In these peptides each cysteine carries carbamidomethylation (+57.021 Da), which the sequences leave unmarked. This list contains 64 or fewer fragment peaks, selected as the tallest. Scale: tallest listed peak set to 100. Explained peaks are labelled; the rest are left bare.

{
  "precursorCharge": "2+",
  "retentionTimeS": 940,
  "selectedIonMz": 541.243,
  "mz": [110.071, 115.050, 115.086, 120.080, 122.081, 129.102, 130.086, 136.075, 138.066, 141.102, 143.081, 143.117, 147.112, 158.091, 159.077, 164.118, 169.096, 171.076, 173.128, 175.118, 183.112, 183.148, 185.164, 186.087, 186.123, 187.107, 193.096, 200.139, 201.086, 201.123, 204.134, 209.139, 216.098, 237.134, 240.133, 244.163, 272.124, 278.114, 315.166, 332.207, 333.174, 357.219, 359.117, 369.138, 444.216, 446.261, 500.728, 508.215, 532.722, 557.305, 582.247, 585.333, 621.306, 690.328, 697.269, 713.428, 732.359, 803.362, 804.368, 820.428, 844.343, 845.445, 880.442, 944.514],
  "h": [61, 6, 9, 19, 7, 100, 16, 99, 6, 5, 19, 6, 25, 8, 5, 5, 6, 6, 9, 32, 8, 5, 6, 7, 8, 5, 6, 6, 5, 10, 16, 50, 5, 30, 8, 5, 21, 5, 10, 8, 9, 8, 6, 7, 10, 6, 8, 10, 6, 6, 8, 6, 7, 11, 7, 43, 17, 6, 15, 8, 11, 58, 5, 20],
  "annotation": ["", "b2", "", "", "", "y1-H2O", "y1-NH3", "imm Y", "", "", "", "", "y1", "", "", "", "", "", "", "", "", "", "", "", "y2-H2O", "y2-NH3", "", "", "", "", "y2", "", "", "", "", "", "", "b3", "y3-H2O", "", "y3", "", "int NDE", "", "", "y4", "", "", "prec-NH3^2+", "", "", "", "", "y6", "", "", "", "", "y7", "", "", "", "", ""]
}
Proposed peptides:
#1 GGYNDEIEGK: 0.99
Modifications: none
Intensity explained: 35%
Cleavages seen: 7 of 9
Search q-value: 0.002
Termini: one end was not made by the enzyme

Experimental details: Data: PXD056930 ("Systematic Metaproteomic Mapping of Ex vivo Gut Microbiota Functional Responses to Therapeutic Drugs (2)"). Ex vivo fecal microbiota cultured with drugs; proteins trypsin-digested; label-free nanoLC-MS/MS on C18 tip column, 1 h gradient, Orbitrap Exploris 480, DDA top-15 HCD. Sample conditions: organism: human gut metagenome; material: feces (ex vivo cultured gut microbiota). Digested with trypsin. The instrument in this experiment was Orbitrap Exploris 480; ions were fragmented by HCD.